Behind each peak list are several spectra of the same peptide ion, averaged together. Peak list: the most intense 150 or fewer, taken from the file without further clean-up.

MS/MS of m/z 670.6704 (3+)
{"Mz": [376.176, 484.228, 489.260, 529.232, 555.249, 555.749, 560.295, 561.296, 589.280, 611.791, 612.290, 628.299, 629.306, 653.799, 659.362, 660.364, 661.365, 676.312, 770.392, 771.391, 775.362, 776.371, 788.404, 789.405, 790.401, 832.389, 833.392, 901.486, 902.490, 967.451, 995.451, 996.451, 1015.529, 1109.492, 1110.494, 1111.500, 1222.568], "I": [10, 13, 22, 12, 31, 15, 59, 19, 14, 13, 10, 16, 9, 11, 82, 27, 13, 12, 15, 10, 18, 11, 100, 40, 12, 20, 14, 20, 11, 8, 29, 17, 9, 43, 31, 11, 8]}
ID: IYDHVFGYNIEVALDNK (near certain)
PTMs: none | Formula: C93H136N22O28 | Share of listed intensity explained: 95% | Stretches of unproven order: I1-H4, D15-K17
Annotation: 376.176 y3, 489.260 y4, 560.295 y5, 659.362 y6, 788.404 y7, 901.486 y8, 1015.529 y9, 529.232 b4, 628.299 b5, 775.362 b6, 832.389 b7, 995.451 b8, 1109.492 b9, 555.249 b9^2, 1222.568 b10, 611.791 b10^2, 676.312 b11^2, 770.392 y7-H2O, 967.451 a8, 555.749 b9^2 isotope, 561.296 y5 isotope, 612.290 b10^2 isotope, 629.306 b5 isotope, 660.364 y6 isotope, 661.365 y6 2nd isotope, 771.391 y7-H2O isotope, 776.371 b6 isotope, 789.405 y7 isotope, 790.401 y7 2nd isotope, 833.392 b7 isotope, 902.490 y8 isotope, 996.451 b8 isotope, 1110.494 b9 isotope, 1111.500 b9 2nd isotope

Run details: Material from Zea mays was analysed. Precursors were fragmented using CID.